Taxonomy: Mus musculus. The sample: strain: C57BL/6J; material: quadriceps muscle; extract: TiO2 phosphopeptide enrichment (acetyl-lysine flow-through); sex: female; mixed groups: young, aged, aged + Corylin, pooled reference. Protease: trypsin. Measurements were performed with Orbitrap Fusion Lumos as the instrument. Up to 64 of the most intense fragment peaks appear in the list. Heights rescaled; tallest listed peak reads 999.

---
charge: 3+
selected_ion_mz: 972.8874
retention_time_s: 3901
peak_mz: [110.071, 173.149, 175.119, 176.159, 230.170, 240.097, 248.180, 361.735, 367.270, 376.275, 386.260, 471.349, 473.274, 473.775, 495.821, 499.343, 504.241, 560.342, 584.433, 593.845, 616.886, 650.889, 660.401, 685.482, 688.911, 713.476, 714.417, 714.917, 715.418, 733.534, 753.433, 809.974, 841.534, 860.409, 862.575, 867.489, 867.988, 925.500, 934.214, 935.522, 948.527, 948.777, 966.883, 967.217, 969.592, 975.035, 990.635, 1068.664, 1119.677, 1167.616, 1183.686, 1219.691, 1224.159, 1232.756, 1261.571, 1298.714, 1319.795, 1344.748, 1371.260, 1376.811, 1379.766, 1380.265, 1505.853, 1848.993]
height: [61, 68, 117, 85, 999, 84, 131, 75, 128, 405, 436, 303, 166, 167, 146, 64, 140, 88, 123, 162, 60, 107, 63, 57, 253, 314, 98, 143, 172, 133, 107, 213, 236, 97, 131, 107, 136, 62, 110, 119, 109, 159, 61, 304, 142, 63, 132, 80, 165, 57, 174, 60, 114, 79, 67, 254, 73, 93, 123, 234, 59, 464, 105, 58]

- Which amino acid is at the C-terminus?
  Residue: lysine (K).

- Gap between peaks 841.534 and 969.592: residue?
  The two peaks differ by 128.058; this matches glutamine (Q), residue mass 128.059.

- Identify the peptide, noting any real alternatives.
  IK[+229.1629]LEQQVDDLEGSLEQEK[+229.1629]K[+229.1629]
Certainty: confident, 99%

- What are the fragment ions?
  whole tag 230.17
y2++ 367.27
y1 376.28
b2 471.35
y4++ 495.82
y5++ 560.34
b3 584.43
y6++ 616.89
y7++ 660.40
a4 685.48
y8++ 688.91
b4 713.48
y2 733.53
y9++ 753.43
y10++ 809.97
b5 841.53
y3 862.58
y11++ 867.49
y11++ M+1 867.99
p-H2O+++ 966.88
p-NH3+++ 967.22
b6 969.59
y4 990.64
b7 1068.66
y5 1119.68
b8 1183.69
y6 1232.76
b9 1298.71
y7 1319.80
y8 1376.81
y9 1505.85
y12 1848.99